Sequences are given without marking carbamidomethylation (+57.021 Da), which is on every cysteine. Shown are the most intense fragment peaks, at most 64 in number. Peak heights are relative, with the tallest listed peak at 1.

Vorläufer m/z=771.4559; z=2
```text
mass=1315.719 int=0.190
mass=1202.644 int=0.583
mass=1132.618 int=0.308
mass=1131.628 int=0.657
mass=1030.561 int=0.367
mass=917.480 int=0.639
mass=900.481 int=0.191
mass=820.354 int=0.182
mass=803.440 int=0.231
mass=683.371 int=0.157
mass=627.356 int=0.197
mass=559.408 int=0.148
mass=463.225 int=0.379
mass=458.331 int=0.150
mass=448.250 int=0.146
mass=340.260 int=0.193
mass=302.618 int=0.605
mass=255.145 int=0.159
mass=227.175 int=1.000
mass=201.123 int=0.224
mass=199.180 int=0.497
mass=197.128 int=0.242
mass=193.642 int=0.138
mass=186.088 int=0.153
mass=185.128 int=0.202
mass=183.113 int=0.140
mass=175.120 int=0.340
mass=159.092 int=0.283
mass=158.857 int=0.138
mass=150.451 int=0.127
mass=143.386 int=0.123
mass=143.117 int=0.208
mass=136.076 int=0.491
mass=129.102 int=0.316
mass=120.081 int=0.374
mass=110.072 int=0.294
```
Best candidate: LLLATLNNLLSSNR [99%]
Mods: none | Calculated monoisotopic mass: 1540.8937 Da | Error: +2.3 ppm | Matched intensity: 52% | Bond coverage: 8 of 13 | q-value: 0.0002 | Source protein: V-type proton ATPase subunit H (ASPBRDRAFT_41634, A0A1L9UQP6)
Annotation: b2 = 227.18, y10 = 1131.63, y8 = 917.48, y11 = 1202.64, a2 = 199.18, y4 = 463.23, y9 = 1030.56, y1 = 175.12, y7 = 803.44, int(LS) = 201.12, int(LA) = 185.13, b3 = 340.26, y12 = 1315.72, int(LS-H2O) = 183.11

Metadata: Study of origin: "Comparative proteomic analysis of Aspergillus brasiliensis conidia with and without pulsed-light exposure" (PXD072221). The sample was taken from Aspergillus brasiliensis CBS 101740. Shotgun proteomics compared Aspergillus brasiliensis conidia exposed to a high-fluence pulsed-light treatment (xenon lamp) with untreated conidia, to assess molecular alterations such as oxidative damage. Four biological replicates per condition, label-free. Recorded for this sample: strain: CBS 101740; material: conidia; treatment: pulsed light; dose: 1.24 J/cm2. Enzyme: trypsin. Source instrument: Q Exactive HF.